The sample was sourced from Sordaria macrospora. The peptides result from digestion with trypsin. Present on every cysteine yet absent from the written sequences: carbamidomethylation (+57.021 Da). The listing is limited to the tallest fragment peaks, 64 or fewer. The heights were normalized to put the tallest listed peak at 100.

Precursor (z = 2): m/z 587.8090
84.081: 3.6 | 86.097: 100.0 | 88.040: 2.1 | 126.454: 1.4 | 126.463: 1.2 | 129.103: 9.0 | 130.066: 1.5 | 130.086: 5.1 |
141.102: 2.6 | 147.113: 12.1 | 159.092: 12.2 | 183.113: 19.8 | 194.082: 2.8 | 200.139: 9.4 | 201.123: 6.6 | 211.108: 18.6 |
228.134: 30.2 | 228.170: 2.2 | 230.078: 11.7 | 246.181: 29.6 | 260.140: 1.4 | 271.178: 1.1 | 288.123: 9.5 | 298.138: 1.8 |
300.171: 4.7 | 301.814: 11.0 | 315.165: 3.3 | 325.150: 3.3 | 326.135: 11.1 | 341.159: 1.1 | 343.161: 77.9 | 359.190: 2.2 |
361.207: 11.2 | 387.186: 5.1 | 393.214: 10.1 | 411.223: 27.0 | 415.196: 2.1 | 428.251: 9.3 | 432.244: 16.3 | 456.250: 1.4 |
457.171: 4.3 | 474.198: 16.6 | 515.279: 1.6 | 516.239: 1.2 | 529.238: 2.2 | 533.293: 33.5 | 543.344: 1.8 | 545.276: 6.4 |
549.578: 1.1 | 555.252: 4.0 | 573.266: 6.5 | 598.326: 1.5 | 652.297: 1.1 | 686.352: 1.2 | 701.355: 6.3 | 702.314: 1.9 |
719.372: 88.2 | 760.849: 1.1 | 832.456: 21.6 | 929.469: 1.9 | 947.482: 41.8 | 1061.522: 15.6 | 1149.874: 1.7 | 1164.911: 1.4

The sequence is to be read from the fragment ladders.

The precursor, m/z 587.8090 with charge state 2+, has neutral mass 1173.603 Da.

For the y series, read from the C-terminus and start from water plus a proton (19.018):
y1 147.113: +128.095 = K
y2 246.181: +99.068 = V
y3 361.207: +115.026 = D
y4 432.244: +71.037 = A
y5 533.293: +101.049 = T
y6 719.372: +186.079 = W
y7 832.456: +113.084 = L/I
y8 947.482: +115.026 = D
y9 1061.522: +114.040 = N
What is left from the last y ion to MH+: 113.09 = L/I

In the b series, reading runs from the N-terminus and begins at a proton (1.007):
b2 228.134: +227.127 = tentatively A + R, or L/I + N, or Q + V, order unknown
b3 343.161: +115.027 = D
b4 456.250: +113.089 = L/I

The match is LNDIWTADVK (calculated mass 1173.603 Da). The steps do not tell L from I, so the letters chosen there are not shown by the ladders.

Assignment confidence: firm, 99%
Fragment ions: 84.081 [immonium K-NH3] | 86.097 [immonium L/I] | 88.040 [immonium D] | 129.103 [y1-H2O] | 130.086 [y1-NH3] | 147.113 [y1] | 159.092 [immonium W] | 200.139 [a2] | 211.108 [b2-NH3] | 228.134 [b2] | 228.170 [y2-H2O] | 230.078 [internal ND] | 246.181 [y2] | 300.171 [internal IW] | 315.165 [a3] | 325.150 [b3-H2O] | 326.135 [b3-NH3] | 343.161 [b3] | 361.207 [y3] | 387.186 [internal TADV] | 415.196 [internal DIW] | 428.251 [a4] | 432.244 [y4] | 456.250 [b4] | 474.198 [internal WTAD] | 515.279 [y5-H2O] | 529.238 [internal NDIW] | 533.293 [y5] | 701.355 [y6-H2O] | 719.372 [y6] | 832.456 [y7] | 929.469 [y8-H2O] | 947.482 [y8] | 1061.522 [y9]